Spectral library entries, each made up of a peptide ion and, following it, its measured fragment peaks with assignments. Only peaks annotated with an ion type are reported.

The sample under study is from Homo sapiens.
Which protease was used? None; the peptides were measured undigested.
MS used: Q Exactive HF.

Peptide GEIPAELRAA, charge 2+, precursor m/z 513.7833
84.045 Th / 12 = E-18 immonium
86.097 Th / 290 = L/I immonium
102.055 Th / 19 = E immonium
141.102 Th / 25 = internal-PA-28
159.077 Th / 27 = a2
169.097 Th / 34 = internal-PA
173.092 Th / 21 = internal-AE-28
187.072 Th / 98 = b2
201.087 Th / 14 = internal-AE
300.156 Th / 18 = b3
430.277 Th / 64 = y4
559.319 Th / 73 = y5
630.357 Th / 124 = y6
727.411 Th / 999 = y7
840.492 Th / 18 = y8
How sure: confident, 99%

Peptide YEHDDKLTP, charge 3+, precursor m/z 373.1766
84.045 Th / 69 = E-18 immonium
84.082 Th / 73 = K-17 immonium
86.097 Th / 235 = L/I immonium
102.056 Th / 29 = E immonium
110.072 Th / 91 = H immonium
116.071 Th / 999 = y1
136.076 Th / 590 = Y immonium
217.119 Th / 52 = y2
265.119 Th / 91 = a2
394.664 Th / 19 = b6^2+
430.173 Th / 45 = b3
496.217 Th / 20 = internal-HDDK
545.198 Th / 19 = b4
660.230 Th / 76 = b5
788.320 Th / 21 = b6
883.401 Th / 32 = b7-18
How sure: confident, 99%